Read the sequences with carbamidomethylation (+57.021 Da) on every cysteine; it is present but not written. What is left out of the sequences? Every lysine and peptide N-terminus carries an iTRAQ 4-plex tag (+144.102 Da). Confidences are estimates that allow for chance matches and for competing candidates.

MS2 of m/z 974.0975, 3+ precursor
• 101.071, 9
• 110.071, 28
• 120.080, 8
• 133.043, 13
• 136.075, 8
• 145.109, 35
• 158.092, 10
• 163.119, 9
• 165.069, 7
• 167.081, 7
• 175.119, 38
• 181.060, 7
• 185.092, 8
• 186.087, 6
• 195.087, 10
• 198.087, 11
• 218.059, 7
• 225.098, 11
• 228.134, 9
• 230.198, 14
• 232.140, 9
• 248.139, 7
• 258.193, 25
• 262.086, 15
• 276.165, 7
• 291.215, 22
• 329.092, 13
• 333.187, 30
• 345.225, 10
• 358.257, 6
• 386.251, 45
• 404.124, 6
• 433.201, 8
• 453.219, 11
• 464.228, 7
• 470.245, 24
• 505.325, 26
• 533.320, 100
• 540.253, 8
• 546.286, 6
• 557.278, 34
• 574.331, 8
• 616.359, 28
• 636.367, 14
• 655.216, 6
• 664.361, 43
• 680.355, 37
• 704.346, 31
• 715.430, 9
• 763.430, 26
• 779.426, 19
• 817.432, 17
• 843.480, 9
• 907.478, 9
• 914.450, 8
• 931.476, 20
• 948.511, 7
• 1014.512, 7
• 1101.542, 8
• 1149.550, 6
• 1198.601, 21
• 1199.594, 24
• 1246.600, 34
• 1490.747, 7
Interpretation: LQFM[+15.9949]VQGCENM[+15.9949]CPSMNLFSHGTR
Conf.: 98%
Not ruled out: none found
PTMs: oxidation on M4 and oxidation on M11
Molecular formula: C118[13C]3H190N35[15N]O38S5
Monoisotopic mass: 2919.2716 Da
Precursor error: -0.3 ppm
Share of listed intensity explained: 73%
Backbone bonds with an ion: 16 of 22
Protein match: Acrosomal protein SP-10 (Acrv1, P50289)
Position in protein: 224-246
Organism: Mus musculus
Observed mass: 2919.271 Da
Order taken from the database: G7-C12, S14-M15
Peak annotations:
y1: 175.119
y2: 276.165
y3: 333.187
y4: 470.245
y5: 557.278
y6: 704.346
y7: 817.432
y8: 931.476
y10: 1149.550
y11: 1246.600
b1: 258.193
b2: 386.251
b3: 533.320
b4: 680.355
b5: 779.426
b6: 907.478
y1-NH3: 158.092
y4-NH3: 453.219
y5-NH3: 540.253
y8-NH3: 914.450
b4-CH4SO: 616.359
b5-CH4SO: 715.430
b6-CH4SO: 843.480
a1: 230.198
a2: 358.257
a3: 505.325
internal-PS-H2O: 167.081
internal-PS: 185.092
internal-QG: 186.087
internal-HG: 195.087
internal-GC: 218.059
internal-SH: 225.098
internal-VQ: 228.134
internal-NM[+15.9949]: 262.086
internal-CEN: 404.124
immonium Q: 101.071
immonium H: 110.071
immonium F: 120.080
immonium C(cam): 133.043
tag ion: 145.109

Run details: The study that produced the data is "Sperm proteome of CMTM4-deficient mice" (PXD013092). Species of origin: Mus musculus. Conditions of this sample: material: sperm; itraq mix: Cmtm4 knockout and wild type. Cleaved with trypsin. The mass spectrometer was Q Exactive.